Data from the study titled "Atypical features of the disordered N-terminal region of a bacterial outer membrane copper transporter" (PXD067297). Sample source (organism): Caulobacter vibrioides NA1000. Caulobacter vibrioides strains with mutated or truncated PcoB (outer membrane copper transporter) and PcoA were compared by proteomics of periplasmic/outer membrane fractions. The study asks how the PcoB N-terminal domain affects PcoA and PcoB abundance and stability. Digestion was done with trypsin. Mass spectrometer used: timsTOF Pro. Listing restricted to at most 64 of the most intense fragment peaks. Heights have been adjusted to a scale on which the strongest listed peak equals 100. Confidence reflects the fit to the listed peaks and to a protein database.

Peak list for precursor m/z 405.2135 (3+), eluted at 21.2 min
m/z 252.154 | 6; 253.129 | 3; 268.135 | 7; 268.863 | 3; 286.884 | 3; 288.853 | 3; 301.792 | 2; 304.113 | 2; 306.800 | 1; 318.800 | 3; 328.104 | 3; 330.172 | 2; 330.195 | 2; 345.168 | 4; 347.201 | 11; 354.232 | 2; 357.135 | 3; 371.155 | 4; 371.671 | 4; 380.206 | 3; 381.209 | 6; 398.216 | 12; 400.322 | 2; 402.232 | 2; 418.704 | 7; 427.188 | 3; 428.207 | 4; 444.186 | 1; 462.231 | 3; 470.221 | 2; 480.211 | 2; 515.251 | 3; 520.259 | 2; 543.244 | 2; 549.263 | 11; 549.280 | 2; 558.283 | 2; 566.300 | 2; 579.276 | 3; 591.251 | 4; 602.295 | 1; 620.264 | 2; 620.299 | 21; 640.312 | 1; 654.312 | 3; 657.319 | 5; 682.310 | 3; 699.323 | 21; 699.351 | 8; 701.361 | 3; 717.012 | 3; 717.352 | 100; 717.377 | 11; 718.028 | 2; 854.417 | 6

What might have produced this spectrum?
- VFLHPASDTAR, near certain, 99%

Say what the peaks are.
717.35 is y7; 620.30 is y6; 398.22 is internal-FLH; 347.20 is y3; 549.26 is y5; 418.70 is y8-H2O++; 854.42 is y8; 371.16 is internal-PASD; 462.23 is y4; 304.11 is internal-SDT; 520.26 is b10++; 543.24 is internal-PASDTA; 602.30 is y6-H2O

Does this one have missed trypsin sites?
No.

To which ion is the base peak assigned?
The peak at m/z 717.352 is assigned to y7, which represents the last 7 residues (PASDTAR), charge 1+.

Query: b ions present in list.
b10.